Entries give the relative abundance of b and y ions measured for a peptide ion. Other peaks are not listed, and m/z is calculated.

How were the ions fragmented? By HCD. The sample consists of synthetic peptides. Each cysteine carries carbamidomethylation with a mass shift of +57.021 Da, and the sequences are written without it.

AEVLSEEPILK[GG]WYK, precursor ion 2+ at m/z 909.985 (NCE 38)
[
- 147.113/0.06 y1+
- 201.087/1.00 b2+
- 300.155/0.46 b3+
- 310.176/0.07 y2+
- 413.239/0.02 b4+
- 496.255/0.17 y3+
- 500.271/0.02 b5+
- 531.311/0.04 y7++
- 738.393/0.25 y4+
- 851.477/0.16 y5+
- 964.561/0.03 y6+
- 1061.614/0.34 y7+
- 1190.657/0.07 y8+
- 1319.699/0.04 y9+
- 1406.731/0.09 y10+
- 1519.816/0.02 y11+
]

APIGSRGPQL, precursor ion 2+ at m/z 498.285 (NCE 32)
[
- 132.102/0.02 y1+
- 169.097/0.27 b2+
- 282.181/0.03 b3+
- 339.203/0.02 b4+
- 357.213/0.01 y3+
- 414.235/0.04 y4+
- 432.738/0.03 b9++
- 462.767/0.37 y9++
- 570.336/0.02 y5+
- 582.336/0.01 b6+
- 639.357/0.02 b7+
- 657.368/0.07 y6+
- 714.389/1.00 y7+
- 827.473/0.62 y8+
- 864.469/0.02 b9+
- 924.526/0.06 y9+
]

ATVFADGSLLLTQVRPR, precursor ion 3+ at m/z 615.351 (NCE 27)
[
- 173.092/0.08 b2+
- 272.160/0.03 b3+
- 419.229/0.02 b4+
- 491.811/0.01 y8++
- 548.353/0.01 y9++
- 591.870/0.03 y10++
- 620.380/0.19 y11++
- 677.894/0.32 y12++
- 713.412/0.65 y13++
- 786.946/1.00 y14++
- 836.481/0.34 y15++
- 887.005/0.02 y16++
]

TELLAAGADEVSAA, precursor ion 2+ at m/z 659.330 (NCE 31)
[
- 161.092/0.69 y2+
- 231.098/1.00 b2+
- 248.124/0.32 y3+
- 344.182/0.79 b3+
- 457.266/0.33 b4+
- 528.303/0.36 b5+
- 599.340/0.34 b6+
- 656.361/0.17 b7+
- 727.398/0.18 b8+
- 842.425/0.21 b9+
- 971.468/0.33 b10+
]